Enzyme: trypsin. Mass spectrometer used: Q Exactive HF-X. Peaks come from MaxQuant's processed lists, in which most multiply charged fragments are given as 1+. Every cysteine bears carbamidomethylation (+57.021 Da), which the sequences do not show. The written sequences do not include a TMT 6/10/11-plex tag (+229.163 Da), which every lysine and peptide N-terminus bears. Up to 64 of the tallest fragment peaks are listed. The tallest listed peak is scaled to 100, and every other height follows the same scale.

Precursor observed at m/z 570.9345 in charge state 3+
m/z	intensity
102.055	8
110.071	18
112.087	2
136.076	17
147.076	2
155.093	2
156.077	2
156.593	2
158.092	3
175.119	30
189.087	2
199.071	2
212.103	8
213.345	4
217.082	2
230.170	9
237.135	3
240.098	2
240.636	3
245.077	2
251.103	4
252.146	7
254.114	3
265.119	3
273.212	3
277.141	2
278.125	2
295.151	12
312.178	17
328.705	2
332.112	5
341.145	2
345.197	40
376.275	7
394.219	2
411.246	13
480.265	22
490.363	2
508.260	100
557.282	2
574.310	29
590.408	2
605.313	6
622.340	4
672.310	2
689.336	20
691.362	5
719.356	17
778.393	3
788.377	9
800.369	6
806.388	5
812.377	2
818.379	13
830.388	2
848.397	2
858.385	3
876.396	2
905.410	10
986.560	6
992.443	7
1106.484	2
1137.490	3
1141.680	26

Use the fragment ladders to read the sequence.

The 3+ precursor at m/z 570.9345 corresponds to a neutral mass of 1709.782 Da.

y-ion series, C-terminus onward, starting at 19.018 (water plus a proton):
y1 175.119: +156.101 = R
y2 312.178: +137.059 = H
y3 411.246: +99.068 = V
y4 574.310: +163.064 = Y
y5 689.336: +115.026 = D
y6 818.379: +129.043 = E
y7 905.410: +87.031 = S
y8 992.443: +87.033 = S
y9 1106.484: +114.041 = N
Last y -> MH+ (whole peptide): 604.30 = a gap of unknown composition

From a start of one proton (1.007), the b ions read from the N-terminal end:
b1 345.197: +344.190 = D with the terminal +229.16
b2 508.260: +163.063 = Y
b3 605.313: +97.053 = P
b4 719.356: +114.043 = N
b5 806.388: +87.032 = S
b? 1137.490: +331.102 = a gap of unknown composition

Result: DYPNSSEDYVHR, 1709.785 Da (calculated).

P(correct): 99%
What each peak is: 175.119 is y1+ | 312.178 is y2+ | 156.593 is y2++ | 411.246 is y3+ | 574.310 is y4+ | 689.336 is y5+ | 818.379 is y6+ | 905.410 is y7+ | 992.443 is y8+ | 1106.484 is y9+ | 345.197 is b1+ | 508.260 is b2+ | 605.313 is b3+ | 719.356 is b4+ | 806.388 is b5+ | 1137.490 is b8+ | 158.092 is y1-NH3+ | 295.151 is y2-NH3+ | 394.219 is y3-NH3+ | 557.282 is y4-NH3+ | 672.310 is y5-NH3+ | 800.369 is y6-H2O+ | 788.377 is b5-H2O+ | 876.396 is b6-NH3+ | 480.265 is a2+ | 691.362 is a4+ | 778.393 is a5+ | 189.087 is internal SE-CO | 199.071 is internal SE-H2O | 212.103 is internal PN | 217.082 is internal SE | 237.135 is internal VH | 245.077 is internal ED | 102.055 is imm E | 110.071 is imm H | 112.087 is imm R-NH3 | 136.076 is imm Y | 230.170 is whole tag